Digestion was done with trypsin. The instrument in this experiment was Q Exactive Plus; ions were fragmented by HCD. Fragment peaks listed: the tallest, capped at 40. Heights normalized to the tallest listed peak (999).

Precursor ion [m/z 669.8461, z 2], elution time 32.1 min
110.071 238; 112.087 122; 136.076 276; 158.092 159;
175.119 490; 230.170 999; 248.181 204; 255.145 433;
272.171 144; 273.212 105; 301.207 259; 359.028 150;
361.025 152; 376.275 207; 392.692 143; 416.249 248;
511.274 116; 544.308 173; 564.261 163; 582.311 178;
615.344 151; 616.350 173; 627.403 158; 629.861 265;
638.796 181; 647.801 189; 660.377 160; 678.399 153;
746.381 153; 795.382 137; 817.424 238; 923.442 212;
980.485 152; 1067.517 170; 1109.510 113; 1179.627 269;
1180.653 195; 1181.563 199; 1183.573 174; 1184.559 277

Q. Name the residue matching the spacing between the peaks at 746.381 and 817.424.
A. Spacing 71.043 -> alanine (A), residue mass 71.037.

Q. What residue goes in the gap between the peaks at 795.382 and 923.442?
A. Subtraction gives 128.060, which matches the residue mass of glutamine (Q) (128.059).

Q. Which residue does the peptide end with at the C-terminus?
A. Arginine (R).

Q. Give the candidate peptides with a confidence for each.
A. {"(tmt)-WQAMAYSPR": "99%"}

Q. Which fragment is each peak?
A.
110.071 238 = none; 112.087 122 = R-NH3 immonium; 136.076 276 = Y immonium; 158.092 159 = y1-NH3;
175.119 490 = y1; 230.170 999 = whole tag; 248.181 204 = none; 255.145 433 = y2-NH3;
272.171 144 = y2; 273.212 105 = none; 301.207 259 = none; 359.028 150 = none;
361.025 152 = none; 376.275 207 = none; 392.692 143 = none; 416.249 248 = b1;
511.274 116 = none; 544.308 173 = b2; 564.261 163 = none; 582.311 178 = none;
615.344 151 = b3; 616.350 173 = none; 627.403 158 = none; 629.861 265 = none;
638.796 181 = none; 647.801 189 = none; 660.377 160 = none; 678.399 153 = none;
746.381 153 = b4; 795.382 137 = y7; 817.424 238 = b5; 923.442 212 = y8;
980.485 152 = b6; 1067.517 170 = b7; 1109.510 113 = none; 1179.627 269 = none;
1180.653 195 = none; 1181.563 199 = none; 1183.573 174 = none; 1184.559 277 = none